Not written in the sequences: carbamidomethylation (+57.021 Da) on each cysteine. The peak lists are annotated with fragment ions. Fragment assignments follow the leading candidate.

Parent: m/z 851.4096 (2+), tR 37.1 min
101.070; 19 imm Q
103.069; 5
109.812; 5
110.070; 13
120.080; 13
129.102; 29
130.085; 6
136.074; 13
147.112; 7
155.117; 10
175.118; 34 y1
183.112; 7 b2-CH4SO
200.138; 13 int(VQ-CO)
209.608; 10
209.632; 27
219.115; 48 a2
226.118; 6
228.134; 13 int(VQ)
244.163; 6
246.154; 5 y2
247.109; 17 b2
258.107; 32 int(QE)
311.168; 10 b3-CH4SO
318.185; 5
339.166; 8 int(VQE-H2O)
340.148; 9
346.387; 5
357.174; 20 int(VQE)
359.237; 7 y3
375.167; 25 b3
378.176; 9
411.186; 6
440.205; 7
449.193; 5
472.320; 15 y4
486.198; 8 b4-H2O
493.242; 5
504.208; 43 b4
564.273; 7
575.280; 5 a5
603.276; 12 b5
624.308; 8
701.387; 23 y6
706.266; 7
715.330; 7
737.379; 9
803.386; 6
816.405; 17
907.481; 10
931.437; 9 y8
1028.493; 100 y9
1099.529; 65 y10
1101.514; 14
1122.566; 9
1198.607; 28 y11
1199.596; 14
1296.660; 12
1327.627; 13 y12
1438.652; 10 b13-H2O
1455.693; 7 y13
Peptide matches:
1. M[Oxidation]VQEVAPDDNDLLAR (very strong, 99%)
Monoisotopic mass: 1700.8039 Da | Mass error: +0.4 ppm | Share of listed intensity explained: 65% | Bonds covered: 11 of 14 | Residues whose order the peaks leave open: M1-V2, N10-D11

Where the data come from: Proteins were subjected to digestion with trypsin. The instrument used was Q Exactive HF-X.